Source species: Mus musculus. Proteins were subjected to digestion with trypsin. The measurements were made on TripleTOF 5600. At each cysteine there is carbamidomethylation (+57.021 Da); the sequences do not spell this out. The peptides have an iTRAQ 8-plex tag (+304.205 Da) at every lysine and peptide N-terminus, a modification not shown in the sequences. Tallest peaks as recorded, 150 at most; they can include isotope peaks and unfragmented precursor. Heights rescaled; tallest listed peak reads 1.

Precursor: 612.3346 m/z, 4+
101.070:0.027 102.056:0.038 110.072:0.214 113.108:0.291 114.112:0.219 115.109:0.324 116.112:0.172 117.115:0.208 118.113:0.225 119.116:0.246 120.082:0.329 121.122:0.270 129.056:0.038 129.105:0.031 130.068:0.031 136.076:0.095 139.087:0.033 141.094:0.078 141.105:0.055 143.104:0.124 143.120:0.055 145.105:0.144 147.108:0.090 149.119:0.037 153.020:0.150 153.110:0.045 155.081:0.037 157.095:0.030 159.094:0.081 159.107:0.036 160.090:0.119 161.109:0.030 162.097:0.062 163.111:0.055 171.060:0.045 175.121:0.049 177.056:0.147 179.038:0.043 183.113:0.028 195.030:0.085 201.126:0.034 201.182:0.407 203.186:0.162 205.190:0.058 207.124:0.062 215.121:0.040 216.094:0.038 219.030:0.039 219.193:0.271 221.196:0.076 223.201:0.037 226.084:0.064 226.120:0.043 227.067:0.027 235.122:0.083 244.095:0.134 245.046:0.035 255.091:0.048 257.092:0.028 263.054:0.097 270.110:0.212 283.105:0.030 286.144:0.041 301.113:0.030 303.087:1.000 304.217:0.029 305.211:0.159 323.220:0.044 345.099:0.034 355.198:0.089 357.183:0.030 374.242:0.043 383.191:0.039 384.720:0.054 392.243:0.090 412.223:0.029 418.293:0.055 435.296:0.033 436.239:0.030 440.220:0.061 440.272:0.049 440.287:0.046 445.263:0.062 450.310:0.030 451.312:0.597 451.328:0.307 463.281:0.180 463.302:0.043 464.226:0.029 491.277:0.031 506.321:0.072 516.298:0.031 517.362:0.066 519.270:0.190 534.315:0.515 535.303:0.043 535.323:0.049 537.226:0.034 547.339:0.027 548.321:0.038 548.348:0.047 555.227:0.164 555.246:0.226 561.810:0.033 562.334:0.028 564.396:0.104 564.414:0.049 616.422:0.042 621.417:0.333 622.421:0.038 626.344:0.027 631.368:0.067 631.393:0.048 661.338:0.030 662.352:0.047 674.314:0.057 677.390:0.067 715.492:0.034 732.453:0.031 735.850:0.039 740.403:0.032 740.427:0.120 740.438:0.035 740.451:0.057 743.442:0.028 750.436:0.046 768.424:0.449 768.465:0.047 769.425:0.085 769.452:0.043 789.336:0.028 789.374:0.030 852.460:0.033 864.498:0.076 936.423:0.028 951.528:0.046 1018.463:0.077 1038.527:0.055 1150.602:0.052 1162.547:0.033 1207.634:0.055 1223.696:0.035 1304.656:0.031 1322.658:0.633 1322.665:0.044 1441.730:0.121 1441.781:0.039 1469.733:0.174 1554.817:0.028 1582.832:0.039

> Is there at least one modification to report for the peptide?
The answer is no.

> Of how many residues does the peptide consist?
Number of residues: 18.

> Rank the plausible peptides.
{"SAAPHPGDIGDFINEGLK": "99%"}

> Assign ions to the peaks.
[(451.312, "y1"), (564.396, "y2"), (621.417, "y3"), (864.498, "y5"), (392.243, "b1"), (463.281, "b2"), (534.315, "b3"), (631.368, "b4"), (768.424, "b5"), (384.720, "b5++"), (519.270, "b8++"), (1150.602, "b9"), (1207.634, "b10"), (1322.665, "b11"), (1469.733, "b12"), (1582.832, "b13"), (732.453, "y4-H2O"), (445.263, "b2-H2O"), (516.298, "b3-H2O"), (1304.656, "b11-H2O"), (506.321, "a3"), (740.427, "a5"), (1441.730, "a12"), (1554.817, "a13"), (283.105, "NEG-H2O internal"), (301.113, "NEG internal"), (383.191, "PGDI internal"), (110.072, "immonium H"), (305.211, "whole tag"), (113.108, "reporter"), (114.112, "reporter"), (115.109, "reporter"), (116.112, "reporter"), (117.115, "reporter"), (118.113, "reporter"), (119.116, "reporter"), (121.122, "reporter"), (535.323, "b3 isotope"), (622.421, "y3 isotope"), (769.425, "b5 isotope")]

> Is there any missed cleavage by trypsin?
None present.

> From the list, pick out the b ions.
b1, b2, b3, b4, b5, b8, b9, b10, b11, b12 and b13.